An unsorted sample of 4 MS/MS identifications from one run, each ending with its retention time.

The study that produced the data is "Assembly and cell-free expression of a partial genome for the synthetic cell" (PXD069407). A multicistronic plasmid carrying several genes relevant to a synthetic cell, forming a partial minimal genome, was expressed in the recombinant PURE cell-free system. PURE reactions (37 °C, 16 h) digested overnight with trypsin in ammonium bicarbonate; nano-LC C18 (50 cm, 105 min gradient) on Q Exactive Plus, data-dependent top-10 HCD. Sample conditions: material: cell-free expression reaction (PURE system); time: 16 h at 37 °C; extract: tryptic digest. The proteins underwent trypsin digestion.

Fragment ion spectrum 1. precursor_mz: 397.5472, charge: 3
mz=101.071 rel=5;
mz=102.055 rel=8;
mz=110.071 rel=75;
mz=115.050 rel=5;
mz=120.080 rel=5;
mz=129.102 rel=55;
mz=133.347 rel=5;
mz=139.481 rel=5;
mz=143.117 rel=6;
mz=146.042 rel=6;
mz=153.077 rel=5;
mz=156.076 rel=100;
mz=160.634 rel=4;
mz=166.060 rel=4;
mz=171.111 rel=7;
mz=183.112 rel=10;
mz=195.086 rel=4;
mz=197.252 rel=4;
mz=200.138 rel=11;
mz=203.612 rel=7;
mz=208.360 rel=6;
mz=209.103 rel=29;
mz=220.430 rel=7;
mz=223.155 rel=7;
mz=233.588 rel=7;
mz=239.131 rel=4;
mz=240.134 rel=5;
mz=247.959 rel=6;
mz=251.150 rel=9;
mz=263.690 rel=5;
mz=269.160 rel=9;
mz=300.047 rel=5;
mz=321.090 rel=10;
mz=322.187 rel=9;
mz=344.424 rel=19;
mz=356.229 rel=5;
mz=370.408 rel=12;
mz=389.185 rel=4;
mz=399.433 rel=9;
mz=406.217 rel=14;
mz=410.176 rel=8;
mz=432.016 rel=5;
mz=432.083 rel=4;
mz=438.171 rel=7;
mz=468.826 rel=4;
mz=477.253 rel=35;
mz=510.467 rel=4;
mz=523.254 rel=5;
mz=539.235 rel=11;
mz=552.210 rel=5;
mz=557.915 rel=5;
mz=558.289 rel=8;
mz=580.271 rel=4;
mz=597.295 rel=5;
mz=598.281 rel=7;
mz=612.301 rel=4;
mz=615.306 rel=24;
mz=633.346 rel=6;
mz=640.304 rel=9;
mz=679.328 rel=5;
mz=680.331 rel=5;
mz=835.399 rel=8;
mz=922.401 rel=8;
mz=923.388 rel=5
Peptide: KQVSDGVAHIH
Posterior probability: 99%
Runners-up: none
Explained peaks:
ion	m/z
y(1)	156.076
imm. H	110.071
y(4)	477.253
int AH	209.103
b(6)	615.306
y(3)	406.217
int AHI	322.187
y(2)	269.160
y(2)-H2O	251.150
y(8)	835.399
b(5)	558.289
b(6)-NH3	598.281
int VA	171.111
y(3)++	203.612
y(6)	633.346
int VA-CO	143.117
b(6)-H2O	597.295
imm. Q	101.071
b(2)-H2O++	120.080
b(2)-NH3	240.134
b(3)	356.229
y(10)-NH3++	523.254
y(4)++	239.131
Retention time: 29.4 min

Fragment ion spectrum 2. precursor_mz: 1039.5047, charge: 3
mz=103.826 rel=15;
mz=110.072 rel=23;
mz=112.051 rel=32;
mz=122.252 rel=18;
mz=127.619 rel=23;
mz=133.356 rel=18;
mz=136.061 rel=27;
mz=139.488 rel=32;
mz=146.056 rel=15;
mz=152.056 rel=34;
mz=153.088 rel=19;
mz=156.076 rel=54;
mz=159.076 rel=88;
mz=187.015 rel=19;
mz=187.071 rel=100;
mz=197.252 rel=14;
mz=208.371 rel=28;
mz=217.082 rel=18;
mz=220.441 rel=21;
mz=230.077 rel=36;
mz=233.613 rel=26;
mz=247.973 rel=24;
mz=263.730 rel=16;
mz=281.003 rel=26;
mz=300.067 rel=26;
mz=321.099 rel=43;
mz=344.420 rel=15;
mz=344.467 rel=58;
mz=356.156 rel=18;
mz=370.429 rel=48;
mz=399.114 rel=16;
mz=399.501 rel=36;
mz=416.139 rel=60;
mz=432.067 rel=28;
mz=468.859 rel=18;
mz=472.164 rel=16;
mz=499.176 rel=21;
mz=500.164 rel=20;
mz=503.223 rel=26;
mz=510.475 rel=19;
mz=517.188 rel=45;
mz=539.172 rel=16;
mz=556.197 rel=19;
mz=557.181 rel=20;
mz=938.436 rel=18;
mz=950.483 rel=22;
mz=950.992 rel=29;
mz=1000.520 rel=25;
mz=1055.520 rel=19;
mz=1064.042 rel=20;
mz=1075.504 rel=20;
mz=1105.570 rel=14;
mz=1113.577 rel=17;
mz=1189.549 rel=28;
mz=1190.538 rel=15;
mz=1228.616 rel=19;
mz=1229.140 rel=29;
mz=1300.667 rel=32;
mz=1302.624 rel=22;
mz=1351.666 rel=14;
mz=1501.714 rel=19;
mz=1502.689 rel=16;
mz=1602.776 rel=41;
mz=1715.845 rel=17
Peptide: DANDTGSTEVQVALLTAQINHLQGHFAEH
Posterior probability: 99%
Runners-up: none
Explained peaks:
ion	m/z
b(2)	187.071
a(2)	159.076
b(4)	416.139
y(1)	156.076
b(5)	517.188
y(14)	1602.776
int ND	230.077
y(24)++	1300.667
y(17)++ isotope	950.992
y(10)	1189.549
y(4)	503.223
imm. H	110.072
y(11)	1302.624
y(17)++	950.483
b(5)-H2O	499.176
y(19)++	1064.042
b(5)-NH3	500.164
y(9)	1075.504
b(6)-NH3	557.181
y(19)-NH3++	1055.520
y(13)	1501.714
b(6)-H2O	556.197
y(22)++	1228.616
y(8)	938.436
y(3)	356.156
int DT	217.082
y(20)++	1113.577
y(15)	1715.845
b(4)-NH3	399.114
Retention time: 108.1 min

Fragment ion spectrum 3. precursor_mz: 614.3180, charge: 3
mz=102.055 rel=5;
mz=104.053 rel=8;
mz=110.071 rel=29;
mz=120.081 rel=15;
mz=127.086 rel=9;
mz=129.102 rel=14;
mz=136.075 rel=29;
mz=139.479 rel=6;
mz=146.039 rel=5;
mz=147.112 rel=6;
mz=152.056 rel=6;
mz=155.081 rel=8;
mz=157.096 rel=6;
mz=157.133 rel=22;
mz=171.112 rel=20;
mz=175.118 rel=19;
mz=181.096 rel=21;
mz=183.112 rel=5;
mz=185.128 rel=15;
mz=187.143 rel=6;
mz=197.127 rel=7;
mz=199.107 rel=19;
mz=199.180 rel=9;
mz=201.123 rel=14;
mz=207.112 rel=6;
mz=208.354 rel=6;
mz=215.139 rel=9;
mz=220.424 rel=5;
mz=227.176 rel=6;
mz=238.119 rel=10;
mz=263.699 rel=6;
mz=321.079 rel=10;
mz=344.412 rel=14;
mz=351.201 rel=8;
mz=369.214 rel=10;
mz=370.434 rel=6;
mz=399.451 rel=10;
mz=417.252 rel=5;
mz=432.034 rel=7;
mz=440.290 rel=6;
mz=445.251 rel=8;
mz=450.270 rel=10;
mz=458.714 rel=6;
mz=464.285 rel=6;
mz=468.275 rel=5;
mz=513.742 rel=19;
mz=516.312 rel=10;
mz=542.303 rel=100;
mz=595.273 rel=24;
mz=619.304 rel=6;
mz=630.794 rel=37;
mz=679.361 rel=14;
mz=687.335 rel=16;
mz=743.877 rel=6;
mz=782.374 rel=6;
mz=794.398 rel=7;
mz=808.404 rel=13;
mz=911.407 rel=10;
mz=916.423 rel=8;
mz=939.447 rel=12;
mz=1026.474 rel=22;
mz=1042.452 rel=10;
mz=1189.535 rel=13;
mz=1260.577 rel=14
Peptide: VGPTLIAYSMEHPGAAAR
Posterior probability: 99%
Runners-up: none
Explained peaks:
ion	m/z
y(6)	542.303
y(12)++	630.794
imm. Y	136.075
imm. H	110.071
y(11)++	595.273
int IA-CO	157.133
y(10)	1026.474
int PT-H2O	181.096
int PT-CO	171.112
int PT	199.107
y(10)++	513.742
y(1)	175.118
y(13)++	687.335
int IA	185.128
a(2)	129.102
y(7)	679.361
y(12)	1260.577
y(11)	1189.535
y(8)	808.404
y(9)	939.447
int GPTL	369.214
b(5)-H2O	450.270
int LI-CO	199.180
int GP-CO	127.086
int TL	215.139
y(5)	445.251
imm. M	104.053
int GP	155.081
y(15)++	794.398
int TL-H2O	197.127
b(2)	157.096
y(14)++	743.877
int TL-CO	187.143
int LI	227.176
b(5)	468.275
imm. E	102.055
Retention time: 93.5 min

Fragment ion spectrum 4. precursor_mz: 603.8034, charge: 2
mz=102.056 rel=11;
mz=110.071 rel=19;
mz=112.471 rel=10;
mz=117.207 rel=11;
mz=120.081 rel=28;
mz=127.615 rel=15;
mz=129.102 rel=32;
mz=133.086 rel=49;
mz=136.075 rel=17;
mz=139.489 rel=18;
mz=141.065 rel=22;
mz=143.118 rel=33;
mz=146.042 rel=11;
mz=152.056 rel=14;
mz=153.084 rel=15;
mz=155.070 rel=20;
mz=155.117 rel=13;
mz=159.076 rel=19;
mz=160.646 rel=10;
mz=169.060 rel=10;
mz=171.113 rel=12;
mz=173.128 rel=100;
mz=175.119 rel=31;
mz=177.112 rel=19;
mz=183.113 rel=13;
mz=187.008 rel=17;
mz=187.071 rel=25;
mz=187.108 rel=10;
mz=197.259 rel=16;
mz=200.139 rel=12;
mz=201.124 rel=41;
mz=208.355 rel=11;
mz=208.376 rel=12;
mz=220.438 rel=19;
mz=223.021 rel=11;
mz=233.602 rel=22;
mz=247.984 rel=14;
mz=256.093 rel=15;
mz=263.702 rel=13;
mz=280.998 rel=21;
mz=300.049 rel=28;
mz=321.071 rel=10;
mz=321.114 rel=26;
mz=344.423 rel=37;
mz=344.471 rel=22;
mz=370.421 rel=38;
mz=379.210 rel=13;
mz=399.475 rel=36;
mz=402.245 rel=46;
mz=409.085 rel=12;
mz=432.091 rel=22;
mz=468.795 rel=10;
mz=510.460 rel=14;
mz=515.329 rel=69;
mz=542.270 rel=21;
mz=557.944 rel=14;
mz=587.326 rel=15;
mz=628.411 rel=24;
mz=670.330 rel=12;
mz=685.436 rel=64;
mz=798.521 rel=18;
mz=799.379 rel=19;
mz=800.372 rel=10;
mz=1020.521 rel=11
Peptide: ADC[+119.0041]LGIIGVAR
Posterior probability: 90%
Runners-up: none
Explained peaks:
ion	m/z
y(5)	515.329
y(7)	685.436
y(4)	402.245
y(1)	175.119
b(2)	187.071
y(6)	628.411
a(2)	159.076
y(8)	798.521
b(3)	409.085
y(9)	1020.521
b(2)-H2O	169.060
Retention time: 82.9 min